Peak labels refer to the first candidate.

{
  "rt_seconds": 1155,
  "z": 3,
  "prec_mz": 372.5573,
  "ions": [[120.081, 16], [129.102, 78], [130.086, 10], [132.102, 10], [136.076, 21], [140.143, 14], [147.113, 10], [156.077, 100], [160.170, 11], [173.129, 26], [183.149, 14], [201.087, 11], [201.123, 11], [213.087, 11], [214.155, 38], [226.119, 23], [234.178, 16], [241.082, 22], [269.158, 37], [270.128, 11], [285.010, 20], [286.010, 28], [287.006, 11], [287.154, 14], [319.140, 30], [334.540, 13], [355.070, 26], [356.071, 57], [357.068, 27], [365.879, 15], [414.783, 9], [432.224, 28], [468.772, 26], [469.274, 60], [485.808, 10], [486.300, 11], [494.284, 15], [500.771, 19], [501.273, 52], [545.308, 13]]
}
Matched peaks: 156.08 (y1), 319.14 (y2), 432.22 (y3), 545.31 (y4), 494.28 (y8^2), 136.08 (imm(Y))
Plausible peptides:
  KSLNKLLYH, high
Mods: none
Elemental formula: C52H86N14O13
Calculated monoisotopic mass: 1114.6499 Da
Bond coverage: 5 of 8
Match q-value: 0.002

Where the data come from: Taxonomy: Homo sapiens. Sample conditions: strain: LP-1; material: cell line MHC class I immunopeptides; extract: 35% acetonitrile C18 elution. Sample preparation did not include digestion with a protease. Acquisition details: instrument Q Exactive, fragmentation HCD.